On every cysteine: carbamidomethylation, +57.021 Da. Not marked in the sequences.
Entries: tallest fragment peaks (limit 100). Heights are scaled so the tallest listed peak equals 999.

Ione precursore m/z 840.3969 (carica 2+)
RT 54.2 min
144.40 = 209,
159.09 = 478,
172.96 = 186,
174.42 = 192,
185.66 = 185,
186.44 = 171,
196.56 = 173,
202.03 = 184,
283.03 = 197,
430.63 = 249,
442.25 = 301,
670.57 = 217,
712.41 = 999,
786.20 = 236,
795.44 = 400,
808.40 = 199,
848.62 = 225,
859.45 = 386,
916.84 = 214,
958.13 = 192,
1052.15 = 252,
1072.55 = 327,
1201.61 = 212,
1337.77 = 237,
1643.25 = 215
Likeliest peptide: EYWENVM(+15.99)PASGRPK (confidence 0.90)
Mods: oxidation on M7 | Elemental formula: C74H110N20O23S | Monoisotopic mass: 1678.7773 Da | Precursor mass error: +1.1 ppm | Cleavages seen: 4 of 13 | Measured neutral mass: 1678.779 Da | Order taken from the database: E1-W3, N5-V6, P8-K14
Fragment matches:
ion	m/z
y7	712.41
y8	859.45
y10	1072.55
y11	1201.61
y8-CH4SO	795.44
p-CH4SO++	808.40
imm(W)	159.09

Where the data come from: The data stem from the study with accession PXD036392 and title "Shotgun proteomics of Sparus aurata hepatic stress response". This one is from Sparus aurata. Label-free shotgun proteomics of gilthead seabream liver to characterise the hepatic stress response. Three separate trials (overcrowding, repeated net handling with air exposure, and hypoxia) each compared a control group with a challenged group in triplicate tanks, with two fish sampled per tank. For digestion, trypsin was used. The data come from Q Exactive.